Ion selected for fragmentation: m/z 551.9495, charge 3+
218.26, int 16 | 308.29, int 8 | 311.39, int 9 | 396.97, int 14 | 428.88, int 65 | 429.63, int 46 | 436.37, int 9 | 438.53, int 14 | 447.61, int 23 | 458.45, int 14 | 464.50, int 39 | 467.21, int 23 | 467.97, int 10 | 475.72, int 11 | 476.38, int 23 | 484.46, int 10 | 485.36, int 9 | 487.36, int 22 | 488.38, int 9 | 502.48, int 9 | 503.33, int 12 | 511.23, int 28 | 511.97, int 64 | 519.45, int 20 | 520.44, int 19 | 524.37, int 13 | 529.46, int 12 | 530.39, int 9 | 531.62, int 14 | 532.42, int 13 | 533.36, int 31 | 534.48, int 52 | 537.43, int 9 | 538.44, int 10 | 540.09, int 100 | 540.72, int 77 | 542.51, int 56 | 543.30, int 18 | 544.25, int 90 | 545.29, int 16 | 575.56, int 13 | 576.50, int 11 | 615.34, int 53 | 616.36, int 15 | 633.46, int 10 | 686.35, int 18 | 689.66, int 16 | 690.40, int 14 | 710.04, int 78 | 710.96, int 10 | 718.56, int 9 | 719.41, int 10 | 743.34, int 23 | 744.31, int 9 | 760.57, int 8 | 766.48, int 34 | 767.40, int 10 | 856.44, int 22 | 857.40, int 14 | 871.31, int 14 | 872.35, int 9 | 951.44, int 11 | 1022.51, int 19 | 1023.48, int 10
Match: QFILHGNTGAAGGPDAK
Estimated probability: 99%
Competing matches: none
PTMs: none; Monoisotopic mass: 1652.8271 Da; Error: -0.2 ppm; Cleavages seen: 7 of 16; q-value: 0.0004; Observed mass: 1652.827 Da
Peak annotations: y_2+ at 218.26, y_7++ at 308.29, y_5+ at 487.36, y_5+ isotope at 488.38, y_6+ at 544.25, y_6+ isotope at 545.29, y_7+ at 615.34, y_7+ isotope at 616.36, y_14++ at 633.46, y_8+ at 686.35, b_15-H2O++ at 710.04, y_9+ at 743.34, y_9+ isotope at 744.31

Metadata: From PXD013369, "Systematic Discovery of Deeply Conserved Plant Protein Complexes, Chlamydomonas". organism=Chlamydomonas reinhardtii. Recorded for this sample: run type: fraction series; material: whole cells; fraction: 50. Peptides were produced with trypsin as the protease. Fragmentation used: CID. Fragments were measured at unit resolution, so match them within 0.5 m/z.